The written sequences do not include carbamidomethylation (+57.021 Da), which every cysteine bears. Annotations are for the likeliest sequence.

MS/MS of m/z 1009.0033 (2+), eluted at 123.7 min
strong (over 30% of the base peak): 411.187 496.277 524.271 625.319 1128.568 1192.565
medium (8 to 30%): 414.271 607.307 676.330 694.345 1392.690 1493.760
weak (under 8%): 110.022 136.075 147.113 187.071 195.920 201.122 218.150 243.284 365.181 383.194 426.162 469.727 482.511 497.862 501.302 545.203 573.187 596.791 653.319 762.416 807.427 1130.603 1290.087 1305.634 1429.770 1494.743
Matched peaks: y1 147.113 | int. AD 187.071 | y2-NH3 201.122 | y2 218.150 | a4 383.194 | b4 411.187 | y4 414.271 | a5 496.277 | y5 501.302 | b5 524.271 | int. PGM[+15.9949]EN 545.203 | y11++ 596.791 | b6-H2O 607.307 | b6 625.319 | b7-H2O 694.345 | y7 762.416 | b8-H2O 807.427 | y11-CH4SO 1128.568 | y11 1192.565 | b13-CH4SO 1305.634 | y13 1392.690
Proposed sequence: [-17.0265]-QLADITSLPGM[+15.9949]ENFSPVAK, near certain
Chemical formula: C89H141N21O30S | Calculated mass: 2015.9874 Da | Mass error: +2.3 ppm | Intensity explained: 81% | Backbone bonds with an ion: 9 of 18 | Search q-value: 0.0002 | Observed mass: 2015.992 Da | Order not fixed by the main ion series: Q1-D4, S7-L8, P9-E12, N13-F14, P16-V17

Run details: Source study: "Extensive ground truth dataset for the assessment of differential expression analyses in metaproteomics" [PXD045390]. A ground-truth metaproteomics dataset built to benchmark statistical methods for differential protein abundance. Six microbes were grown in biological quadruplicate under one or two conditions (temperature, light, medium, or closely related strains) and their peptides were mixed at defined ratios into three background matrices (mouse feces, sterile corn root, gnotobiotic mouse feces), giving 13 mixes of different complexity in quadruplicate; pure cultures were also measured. Digestion was done with trypsin. Instrument: Orbitrap Exploris 480 (fragmentation by HCD).